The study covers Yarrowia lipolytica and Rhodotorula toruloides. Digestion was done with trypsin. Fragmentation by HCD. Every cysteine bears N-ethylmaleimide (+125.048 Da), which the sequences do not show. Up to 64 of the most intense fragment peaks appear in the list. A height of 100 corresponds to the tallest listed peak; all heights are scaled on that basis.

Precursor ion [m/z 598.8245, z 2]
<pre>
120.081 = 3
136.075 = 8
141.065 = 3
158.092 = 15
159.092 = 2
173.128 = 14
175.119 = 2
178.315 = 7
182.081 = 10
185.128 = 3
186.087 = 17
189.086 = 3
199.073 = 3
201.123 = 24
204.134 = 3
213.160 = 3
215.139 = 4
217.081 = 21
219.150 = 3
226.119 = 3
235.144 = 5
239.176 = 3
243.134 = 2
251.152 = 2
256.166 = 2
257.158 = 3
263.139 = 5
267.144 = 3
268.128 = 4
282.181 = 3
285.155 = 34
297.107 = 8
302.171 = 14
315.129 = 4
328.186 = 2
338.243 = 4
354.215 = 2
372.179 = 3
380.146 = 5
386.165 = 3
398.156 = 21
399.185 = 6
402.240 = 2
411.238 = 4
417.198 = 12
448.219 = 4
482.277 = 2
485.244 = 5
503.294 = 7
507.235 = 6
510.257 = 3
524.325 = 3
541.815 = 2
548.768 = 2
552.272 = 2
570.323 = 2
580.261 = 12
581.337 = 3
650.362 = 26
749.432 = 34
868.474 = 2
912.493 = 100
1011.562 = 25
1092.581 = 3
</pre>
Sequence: NAVYVFTNLR
Probability: 99%
Mods: none
Precursor error: -0.4 ppm
Observed mass: 1195.634 Da
Specificity: one end was not made by the enzyme
Peak assignments: immonium F 120.081 | immonium Y 136.075 | a2 158.092 | y1 175.119 | b2 186.087 | internal-VY-CO 235.144 | a3 257.158 | internal-VY 263.139 | b3-H2O 267.144 | b3-NH3 268.128 | b3 285.155 | b4 448.219 | y4 503.294 | y5 650.362 | y6 749.432 | y7 912.493 | y8 1011.562